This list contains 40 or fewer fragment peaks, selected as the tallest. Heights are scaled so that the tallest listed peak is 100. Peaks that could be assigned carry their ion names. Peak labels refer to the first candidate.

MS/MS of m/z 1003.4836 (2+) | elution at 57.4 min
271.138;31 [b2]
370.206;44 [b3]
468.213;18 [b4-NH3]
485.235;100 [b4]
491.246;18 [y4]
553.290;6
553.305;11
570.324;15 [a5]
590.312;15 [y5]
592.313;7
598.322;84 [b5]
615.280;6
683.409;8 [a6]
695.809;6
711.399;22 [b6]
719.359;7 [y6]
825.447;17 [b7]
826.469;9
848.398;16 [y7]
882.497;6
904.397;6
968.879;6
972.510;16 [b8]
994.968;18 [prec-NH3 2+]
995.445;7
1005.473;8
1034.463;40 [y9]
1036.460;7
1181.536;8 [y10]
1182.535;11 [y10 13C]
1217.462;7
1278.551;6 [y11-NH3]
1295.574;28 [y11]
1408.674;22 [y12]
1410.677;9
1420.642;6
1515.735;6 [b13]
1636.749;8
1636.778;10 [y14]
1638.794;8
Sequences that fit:
* [Carbamidomethyl]-VNVDIINFGEEEVNTEK (75%)

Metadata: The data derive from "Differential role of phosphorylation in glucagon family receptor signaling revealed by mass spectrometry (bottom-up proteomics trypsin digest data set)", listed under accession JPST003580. Sampled organism(s): Homo sapiens. Conditions of this sample: strain: FreeStyle 293-F; material: cells; treatment: vehicle (DMSO); time: 10 min. The proteins were cleaved with trypsin.